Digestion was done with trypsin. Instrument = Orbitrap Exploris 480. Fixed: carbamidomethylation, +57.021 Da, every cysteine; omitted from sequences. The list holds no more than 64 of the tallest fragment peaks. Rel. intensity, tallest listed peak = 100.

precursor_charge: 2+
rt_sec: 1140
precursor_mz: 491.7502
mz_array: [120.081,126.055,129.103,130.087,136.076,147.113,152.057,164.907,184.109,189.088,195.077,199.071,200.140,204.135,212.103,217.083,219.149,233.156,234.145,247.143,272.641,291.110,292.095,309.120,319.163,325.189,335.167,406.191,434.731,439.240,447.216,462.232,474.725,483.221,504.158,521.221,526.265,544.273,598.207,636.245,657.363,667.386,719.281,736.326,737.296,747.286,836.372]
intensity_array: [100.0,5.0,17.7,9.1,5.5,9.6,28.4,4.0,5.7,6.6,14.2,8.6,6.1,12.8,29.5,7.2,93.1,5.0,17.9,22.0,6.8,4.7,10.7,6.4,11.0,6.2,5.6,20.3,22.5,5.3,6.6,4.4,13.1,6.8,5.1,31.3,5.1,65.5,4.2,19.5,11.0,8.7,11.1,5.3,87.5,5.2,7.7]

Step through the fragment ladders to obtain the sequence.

The precursor, m/z 491.7502 with charge state 2+, has neutral mass 981.486 Da.

Here is the y series, read from the C-terminus and starting from water plus a proton (19.018):
y1 147.113: +128.095 = K
y2 204.135: +57.022 = G
y3 319.163: +115.028 = D
y4 447.216: +128.053 = Q
y5 544.273: +97.057 = P
y6 657.363: +113.090 = L/I
Whole peptide (MH+) minus the last y ion: 325.13 = unidentified residues

That gives (325.13 Da)LPQDGK; these steps do not settle the rest. Read L as L or I.

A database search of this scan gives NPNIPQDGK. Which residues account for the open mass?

- NPN: calculated 325.139, observed 325.13
Calculated mass 981.488 Da; observed 981.486 Da.

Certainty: 0.99
Labelled peaks: 129.10 is y_1-H2O | 130.09 is y_1-NH3 | 147.11 is y_1 | 184.11 is a_2 | 195.08 is b_2-NH3 | 204.14 is y_2 | 212.10 is b_2 | 272.64 is y_5++ | 309.12 is b_3-NH3 | 319.16 is y_3 | 325.19 is PNI internal | 434.73 is y_8++ | 447.22 is y_4 | 526.27 is y_5-H2O | 544.27 is y_5 | 657.36 is y_6